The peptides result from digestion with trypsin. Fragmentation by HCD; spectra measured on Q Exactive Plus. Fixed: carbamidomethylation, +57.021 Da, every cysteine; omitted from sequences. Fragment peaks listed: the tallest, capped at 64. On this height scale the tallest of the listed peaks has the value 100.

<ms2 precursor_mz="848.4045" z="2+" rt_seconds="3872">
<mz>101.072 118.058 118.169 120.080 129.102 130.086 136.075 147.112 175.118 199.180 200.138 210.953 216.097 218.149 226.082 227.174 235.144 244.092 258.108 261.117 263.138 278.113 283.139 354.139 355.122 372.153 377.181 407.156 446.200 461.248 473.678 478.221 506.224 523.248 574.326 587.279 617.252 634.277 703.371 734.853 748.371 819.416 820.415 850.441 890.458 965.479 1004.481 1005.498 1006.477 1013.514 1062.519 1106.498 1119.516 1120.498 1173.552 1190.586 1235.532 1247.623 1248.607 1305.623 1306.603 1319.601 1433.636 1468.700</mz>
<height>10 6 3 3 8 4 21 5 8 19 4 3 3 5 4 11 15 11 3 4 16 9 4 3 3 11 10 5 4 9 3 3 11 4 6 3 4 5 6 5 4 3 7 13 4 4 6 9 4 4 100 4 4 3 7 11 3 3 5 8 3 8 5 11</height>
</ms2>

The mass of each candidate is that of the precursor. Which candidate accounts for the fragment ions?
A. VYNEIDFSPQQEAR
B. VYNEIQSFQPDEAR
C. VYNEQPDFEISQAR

Answer: C (VYNEQPDFEISQAR). Series b and y, matched ions: 6 for A, 7 for B and 13 for C.

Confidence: 99%
Annotated peaks: imm. Q at 101.072, imm. F at 120.080, imm. Y at 136.075, y(1) at 175.118, int(SQ) at 216.097, int(NE-H2O) at 226.082, a(2) at 235.144, int(NE) at 244.092, int(EQ) at 258.108, b(2) at 263.138, int(YN) at 278.113, int(NEQ-H2O) at 354.139, int(NEQ) at 372.153, b(3) at 377.181, int(YNE) at 407.156, y(4) at 461.248, b(4) at 506.224, y(9)-NH3²⁺ at 523.248, y(5) at 574.326, y(10)-NH3²⁺ at 587.279, b(5)-NH3 at 617.252, b(5) at 634.277, y(6) at 703.371, y(7) at 850.441, y(8) at 965.479, y(9) at 1062.519, y(10)-NH3 at 1173.552, y(10) at 1190.586, y(11) at 1319.601, b(12)-NH3 at 1433.636